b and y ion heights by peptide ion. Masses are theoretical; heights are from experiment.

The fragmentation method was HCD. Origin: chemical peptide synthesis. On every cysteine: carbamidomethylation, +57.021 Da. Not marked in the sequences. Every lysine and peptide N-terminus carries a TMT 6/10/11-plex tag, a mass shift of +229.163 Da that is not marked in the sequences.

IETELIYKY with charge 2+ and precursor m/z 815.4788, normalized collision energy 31
343.254|2.5 "b1"
472.297|2.8 "b2"
539.339|2.0 "y2"
573.345|1.0 "b3"
702.387|8.0 "b4"
724.942|4.1 "b8^2+"
815.471|100.0 "b5"
928.570|6.2 "y5"
1057.613|1.0 "y6"
1091.619|1.6 "b7"
1158.661|2.2 "y7"
1287.703|2.5 "y8"

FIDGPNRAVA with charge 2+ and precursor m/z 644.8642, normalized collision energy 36
189.123|2.0 "y2"
377.239|18.0 "b1"
416.262|2.0 "y4"
490.323|11.0 "b2"
515.288|14.0 "b7^2+"
550.806|7.0 "b8^2+"
600.340|7.0 "b9^2+"
605.350|72.0 "b3"
627.357|3.0 "y6"
662.371|13.0 "b4"
684.379|100.0 "y7"
799.406|7.0 "y8"
873.467|4.0 "b6"
912.490|9.0 "y9"

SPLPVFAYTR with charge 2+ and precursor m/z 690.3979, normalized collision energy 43
175.119|80.0 "y1"
276.167|15.0 "y2"
317.202|100.0 "b1"
414.255|7.0 "b2"
427.232|2.0 "y7^2+"
439.230|8.0 "y3"
510.267|10.0 "y4"
527.339|76.0 "b3"
624.392|3.0 "b4"
657.336|14.0 "y5"
723.460|38.0 "b5"
756.404|5.0 "y6"
853.457|32.0 "y7"
870.529|11.0 "b6"
941.566|7.0 "b7"
966.541|4.0 "y8"
1063.594|33.0 "y9"
1104.629|1.0 "b8"

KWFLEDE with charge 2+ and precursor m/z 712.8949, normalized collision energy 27
148.060|1.0 "y1"
263.087|3.0 "y2"
392.130|1.0 "y3"
505.214|2.0 "y4"
517.334|20.0 "b4^2+"
581.855|47.0 "b5^2+"
587.428|7.0 "b1"
639.368|100.0 "b6^2+"
773.507|2.0 "b2"
838.362|1.0 "y6"
920.576|2.0 "b3"
1033.660|2.0 "b4"

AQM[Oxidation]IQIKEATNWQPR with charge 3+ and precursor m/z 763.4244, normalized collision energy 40
175.119|50.0 "y1"
272.172|63.6 "y2"
301.207|100.0 "b1"
400.230|18.2 "y3"
429.266|90.9 "b2"
576.301|20.5 "b3"
586.310|27.3 "y4"
644.397|6.8 "b7^2+"
679.873|27.3 "y9^2+"
689.385|11.4 "b4"
700.353|25.0 "y5"
708.918|9.1 "b8^2+"
736.415|50.0 "y10^2+"
744.436|6.8 "b9^2+"
794.960|4.5 "b10^2+"
800.444|25.0 "y11^2+"
801.400|27.3 "y6"
817.444|13.6 "b5"
851.982|18.2 "b11^2+"
856.986|25.0 "y12^2+"
872.437|72.7 "y7"
930.528|9.1 "b6"
1001.480|59.1 "y8"
1358.738|20.5 "y9"
1471.822|13.6 "y10"
1599.880|6.8 "y11"

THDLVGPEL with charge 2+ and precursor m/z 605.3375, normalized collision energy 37
132.102|3.0 "y1"
261.145|3.0 "y2"
331.218|7.0 "b1"
348.698|31.0 "b4^2+"
358.197|25.0 "y3"
398.232|3.0 "b5^2+"
415.219|11.0 "y4"
426.742|9.0 "b6^2+"
468.277|9.0 "b2"
475.269|3.0 "b7^2+"
539.790|1.0 "b8^2+"
583.304|100.0 "b3"
696.388|57.0 "b4"
795.456|31.0 "b5"
852.478|22.0 "b6"

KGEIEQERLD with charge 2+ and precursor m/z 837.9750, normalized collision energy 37
247.129|5.0 "y2"
403.230|41.0 "y3"
508.313|28.0 "b5^2+"
532.273|7.0 "y4"
572.342|35.0 "b6^2+"
587.428|30.0 "b1"
636.864|40.0 "b7^2+"
644.450|9.0 "b2"
660.331|37.0 "y5"
714.914|100.0 "b8^2+"
771.456|17.0 "b9^2+"
773.492|33.0 "b3"
789.374|10.0 "y6"
886.576|11.0 "b4"
902.458|25.0 "y7"
1015.619|26.0 "b5"
1031.500|4.0 "y8"
1088.522|25.0 "y9"
1143.677|9.0 "b6"
1272.720|14.0 "b7"

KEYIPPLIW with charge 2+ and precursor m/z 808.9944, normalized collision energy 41
205.097|15.0 "y1"
318.181|9.0 "y2"
496.813|82.0 "b4^2+"
528.318|3.0 "y4"
545.339|62.0 "b5^2+"
587.428|25.0 "b1"
593.865|5.0 "b6^2+"
625.371|19.0 "y5"
650.407|6.0 "b7^2+"
716.471|70.0 "b2"
879.534|100.0 "b3"
992.618|62.0 "b4"
1089.671|2.0 "b5"
1299.808|2.0 "b7"

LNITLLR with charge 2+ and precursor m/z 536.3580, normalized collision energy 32
175.119|100.0 "y1"
288.203|5.0 "y2"
343.254|20.0 "b1"
401.287|4.0 "y3"
457.297|15.0 "b2"
502.335|9.0 "y4"
570.381|20.0 "b3"
615.419|8.0 "y5"
671.429|48.0 "b4"
729.462|35.0 "y6"
784.513|83.0 "b5"
897.597|55.0 "b6"